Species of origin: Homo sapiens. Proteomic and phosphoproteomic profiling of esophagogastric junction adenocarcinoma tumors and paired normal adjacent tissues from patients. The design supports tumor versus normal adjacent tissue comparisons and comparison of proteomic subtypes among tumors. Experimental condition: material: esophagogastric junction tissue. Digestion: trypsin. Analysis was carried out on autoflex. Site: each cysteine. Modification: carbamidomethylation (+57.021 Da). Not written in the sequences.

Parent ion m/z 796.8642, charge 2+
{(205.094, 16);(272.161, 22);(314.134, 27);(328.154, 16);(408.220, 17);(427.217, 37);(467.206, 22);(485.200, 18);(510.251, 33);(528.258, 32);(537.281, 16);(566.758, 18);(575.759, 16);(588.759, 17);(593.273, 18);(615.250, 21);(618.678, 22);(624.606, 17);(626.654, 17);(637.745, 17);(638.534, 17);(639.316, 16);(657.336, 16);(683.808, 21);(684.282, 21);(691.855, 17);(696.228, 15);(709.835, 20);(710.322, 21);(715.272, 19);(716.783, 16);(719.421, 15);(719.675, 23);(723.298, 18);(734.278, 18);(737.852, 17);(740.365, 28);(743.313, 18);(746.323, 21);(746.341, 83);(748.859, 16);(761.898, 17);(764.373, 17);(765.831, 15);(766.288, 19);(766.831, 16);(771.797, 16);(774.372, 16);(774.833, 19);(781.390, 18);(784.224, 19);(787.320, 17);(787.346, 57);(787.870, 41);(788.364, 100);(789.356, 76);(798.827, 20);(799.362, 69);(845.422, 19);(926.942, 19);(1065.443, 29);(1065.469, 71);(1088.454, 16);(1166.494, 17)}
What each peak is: none
Plausible peptides: unassigned